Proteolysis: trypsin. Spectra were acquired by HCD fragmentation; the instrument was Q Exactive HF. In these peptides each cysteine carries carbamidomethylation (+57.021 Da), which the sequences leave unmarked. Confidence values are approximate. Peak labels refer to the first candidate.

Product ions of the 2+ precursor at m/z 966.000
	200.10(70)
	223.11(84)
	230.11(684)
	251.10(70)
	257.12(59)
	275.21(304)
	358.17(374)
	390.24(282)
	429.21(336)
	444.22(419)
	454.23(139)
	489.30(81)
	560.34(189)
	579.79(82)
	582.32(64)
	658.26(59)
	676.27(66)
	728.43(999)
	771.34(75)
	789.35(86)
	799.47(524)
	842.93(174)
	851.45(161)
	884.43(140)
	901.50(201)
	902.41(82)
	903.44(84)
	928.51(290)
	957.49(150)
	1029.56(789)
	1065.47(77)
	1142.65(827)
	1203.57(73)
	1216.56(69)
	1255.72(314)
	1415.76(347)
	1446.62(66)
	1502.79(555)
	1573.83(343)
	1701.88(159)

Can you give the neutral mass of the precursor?
Multiplying (m/z − 1.00728) by 2 gives a neutral mass of 1929.985 Da.

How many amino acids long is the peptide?
It has 18 residues.

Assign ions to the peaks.
y2 275.21 | y3 390.24 | y4 489.30 | y5 560.34 | y7 728.43 | y8 799.47 | y9 928.51 | y10 1029.56 | y11 1142.65 | y12 1255.72 | y13 1415.76 | y14 1502.79 | y15 1573.83 | y16 1701.88 | y16²⁺ 851.45 | b2 230.11 | b3 358.17 | b4 429.21 | b6 676.27 | b7 789.35 | b11 1203.57 | y16-NH3²⁺ 842.93 | b6-H2O 658.26 | b7-H2O 771.34 | b8-H2O 884.43 | precursor-NH3²⁺ 957.49 | internal QA 200.10 | internal QQ 257.12 | internal PAAVD 454.23 | internal PAAVDK 582.32

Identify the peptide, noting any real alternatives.
1) TQQASCLLTEAPAAVDKK, 99%